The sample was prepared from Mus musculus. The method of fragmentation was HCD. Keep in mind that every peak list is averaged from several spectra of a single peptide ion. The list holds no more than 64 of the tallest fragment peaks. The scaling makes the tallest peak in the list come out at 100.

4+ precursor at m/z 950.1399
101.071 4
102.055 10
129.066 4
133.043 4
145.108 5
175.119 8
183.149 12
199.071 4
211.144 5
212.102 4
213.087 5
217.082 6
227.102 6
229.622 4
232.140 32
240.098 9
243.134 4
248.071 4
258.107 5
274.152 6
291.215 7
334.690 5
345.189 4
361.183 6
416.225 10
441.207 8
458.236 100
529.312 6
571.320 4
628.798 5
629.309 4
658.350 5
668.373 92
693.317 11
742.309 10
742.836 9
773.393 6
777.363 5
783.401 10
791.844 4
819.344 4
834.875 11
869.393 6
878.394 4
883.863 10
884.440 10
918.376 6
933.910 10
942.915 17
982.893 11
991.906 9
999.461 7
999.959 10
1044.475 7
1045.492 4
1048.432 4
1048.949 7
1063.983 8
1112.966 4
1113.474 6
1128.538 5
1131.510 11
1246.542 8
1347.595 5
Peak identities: 175.119 [y1], 232.140 [y2], 361.183 [y3], 458.236 [y4], 229.622 [y4++], 571.320 [y5], 668.373 [y6], 334.690 [y6++], 783.401 [y7], 884.440 [y8], 1044.475 [y9], 1131.510 [y10], 1246.542 [y11], 1347.595 [y12], 274.152 [b1], 345.189 [b2], 416.225 [b3], 529.312 [b4], 658.350 [b5], 742.309 [b11++], 791.844 [b12++], 441.207 [y4-NH3], 628.798 [b10-H3PO4++], 693.317 [b11-H3PO4++], 883.863 [b14-H3PO4++], 991.906 [b16-H3PO4++], 1112.966 [b18-H3PO4++], 183.149 [internal PL-CO], 199.071 [internal SE-H2O], 211.144 [internal PL], 213.087 [internal DP], 217.082 [internal SE], 227.102 [internal PE], 240.098 [internal EQ-H2O], 243.134 [internal LE], 248.071 [internal SC[+57.0215]], 258.107 [internal EQ], 101.071 [Q immonium], 102.055 [E immonium], 133.043 [C(cam) immonium], 145.108 [cleaved tag], 629.309 [b10-H3PO4++ 13C], 1045.492 [y9 13C], 1113.474 [b18-H3PO4++ 13C]
Ranking:
- [+144.1021]-EAALEDRES[+79.9663]EEVS[+79.9663]DSELEQTDSC[+57.0215]TDPLPEGR: more likely than not, 65%
- [+144.1021]-EAALEDRES[+79.9663]EEVSDS[+79.9663]ELEQTDSC[+57.0215]TDPLPEGR: less likely, 30%
The site of the modification is ambiguous.
Protein: Poly(A)-specific ribonuclease PARN (Parn, Q8VDG3)
Organism: Mus musculus